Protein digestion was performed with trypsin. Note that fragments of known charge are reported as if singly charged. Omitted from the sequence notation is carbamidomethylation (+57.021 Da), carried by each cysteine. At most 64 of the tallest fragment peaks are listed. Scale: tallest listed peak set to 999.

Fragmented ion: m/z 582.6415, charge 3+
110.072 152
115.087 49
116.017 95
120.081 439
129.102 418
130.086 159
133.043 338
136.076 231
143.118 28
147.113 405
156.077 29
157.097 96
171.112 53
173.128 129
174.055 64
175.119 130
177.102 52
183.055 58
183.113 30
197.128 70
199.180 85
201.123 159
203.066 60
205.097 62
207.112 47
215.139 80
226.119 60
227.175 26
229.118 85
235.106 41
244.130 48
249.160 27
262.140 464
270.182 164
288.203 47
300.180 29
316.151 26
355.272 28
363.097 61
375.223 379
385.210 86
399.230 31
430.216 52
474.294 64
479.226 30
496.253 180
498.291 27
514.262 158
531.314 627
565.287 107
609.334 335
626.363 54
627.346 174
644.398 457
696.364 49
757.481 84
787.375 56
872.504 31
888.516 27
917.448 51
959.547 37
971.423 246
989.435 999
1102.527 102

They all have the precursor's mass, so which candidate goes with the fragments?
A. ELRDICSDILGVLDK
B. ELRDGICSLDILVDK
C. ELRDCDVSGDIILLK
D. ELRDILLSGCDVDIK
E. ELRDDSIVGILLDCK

A

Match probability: 0.99
Fragment matches:
989.435  b_8
531.314  y_5
262.140  y_2
644.398  y_6
129.102  y_1-H2O
147.113  y_1
375.223  y_3
133.043  imm. C(cam)
609.334  b_5-H2O
971.423  b_8-H2O
496.253  b_4-H2O
627.346  b_5
270.182  int. LGV
130.086  y_1-NH3
201.123  int. DI-CO
514.262  b_4
1102.527  b_9
157.097  int. GV
385.210  int. GVLD
229.118  int. DI
199.180  int. IL-CO
757.481  y_7
215.139  a_2
474.294  y_4
363.097  int. CSD
203.066  int. SD
787.375  b_6
171.112  int. LG
244.130  y_2-H2O
959.547  y_9
399.230  b_3
872.504  y_8
143.118  int. LG-CO
227.175  int. IL
316.151  int. SDI